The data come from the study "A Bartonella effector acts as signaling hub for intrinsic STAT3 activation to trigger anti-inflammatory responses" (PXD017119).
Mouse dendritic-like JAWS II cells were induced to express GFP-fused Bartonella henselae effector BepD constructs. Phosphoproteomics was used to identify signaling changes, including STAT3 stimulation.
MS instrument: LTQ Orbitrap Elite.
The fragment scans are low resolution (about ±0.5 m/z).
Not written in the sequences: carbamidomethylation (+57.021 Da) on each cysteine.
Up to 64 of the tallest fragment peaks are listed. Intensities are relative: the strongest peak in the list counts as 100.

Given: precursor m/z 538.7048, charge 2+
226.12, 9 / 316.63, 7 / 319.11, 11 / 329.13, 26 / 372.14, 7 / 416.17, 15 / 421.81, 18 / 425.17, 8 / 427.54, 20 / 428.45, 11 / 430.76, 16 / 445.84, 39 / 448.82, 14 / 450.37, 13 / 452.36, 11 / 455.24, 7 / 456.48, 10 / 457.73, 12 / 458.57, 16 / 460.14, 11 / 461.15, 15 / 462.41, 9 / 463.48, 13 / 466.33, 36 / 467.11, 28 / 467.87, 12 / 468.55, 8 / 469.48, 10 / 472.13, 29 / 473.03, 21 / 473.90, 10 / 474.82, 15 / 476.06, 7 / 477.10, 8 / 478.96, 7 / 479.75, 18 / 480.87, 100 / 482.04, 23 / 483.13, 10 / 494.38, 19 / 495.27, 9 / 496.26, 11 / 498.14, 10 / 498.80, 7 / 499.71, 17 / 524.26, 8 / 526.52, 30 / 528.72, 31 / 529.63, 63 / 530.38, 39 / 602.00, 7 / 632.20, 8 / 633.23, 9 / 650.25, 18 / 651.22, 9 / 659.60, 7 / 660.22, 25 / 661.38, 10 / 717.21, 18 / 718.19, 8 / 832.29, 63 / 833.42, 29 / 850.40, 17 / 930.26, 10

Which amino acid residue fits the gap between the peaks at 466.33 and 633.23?
The residue mass of serine (S) with phosphorylation is 167.00, which matches the gap of 166.90.

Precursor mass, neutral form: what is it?
Computed: 1075.395 Da. Method: (m/z − 1.00728) × 2.

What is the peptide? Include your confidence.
{"RGDDS(+79.97)FGDK": "very high"}

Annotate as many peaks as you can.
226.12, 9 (?) / 316.63, 7 (?) / 319.11, 11 (y3) / 329.13, 26 (b3) / 372.14, 7 (?) / 416.17, 15 (?) / 421.81, 18 (?) / 425.17, 8 (?) / 427.54, 20 (?) / 428.45, 11 (?) / 430.76, 16 (?) / 445.84, 39 (?) / 448.82, 14 (?) / 450.37, 13 (?) / 452.36, 11 (?) / 455.24, 7 (?) / 456.48, 10 (?) / 457.73, 12 (?) / 458.57, 16 (?) / 460.14, 11 (?) / 461.15, 15 (?) / 462.41, 9 (?) / 463.48, 13 (?) / 466.33, 36 (y4) / 467.11, 28 (?) / 467.87, 12 (?) / 468.55, 8 (?) / 469.48, 10 (?) / 472.13, 29 (?) / 473.03, 21 (?) / 473.90, 10 (?) / 474.82, 15 (?) / 476.06, 7 (?) / 477.10, 8 (?) / 478.96, 7 (?) / 479.75, 18 (?) / 480.87, 100 (?) / 482.04, 23 (?) / 483.13, 10 (?) / 494.38, 19 (?) / 495.27, 9 (?) / 496.26, 11 (?) / 498.14, 10 (?) / 498.80, 7 (?) / 499.71, 17 (?) / 524.26, 8 (?) / 526.52, 30 (?) / 528.72, 31 (?) / 529.63, 63 (precursor-H2O^2) / 530.38, 39 (?) / 602.00, 7 (?) / 632.20, 8 (?) / 633.23, 9 (y5) / 650.25, 18 (y6-H3PO4) / 651.22, 9 (y6-H3PO4 iso1) / 659.60, 7 (?) / 660.22, 25 (b6-H3PO4) / 661.38, 10 (b6-H3PO4 iso1) / 717.21, 18 (b7-H3PO4) / 718.19, 8 (b7-H3PO4 iso1) / 832.29, 63 (b8-H3PO4) / 833.42, 29 (b8-H3PO4 iso1) / 850.40, 17 (?) / 930.26, 10 (b8)

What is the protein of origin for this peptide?
Eukaryotic translation initiation factor 4B (Eif4b, Q8BGD9), residues 215 to 223.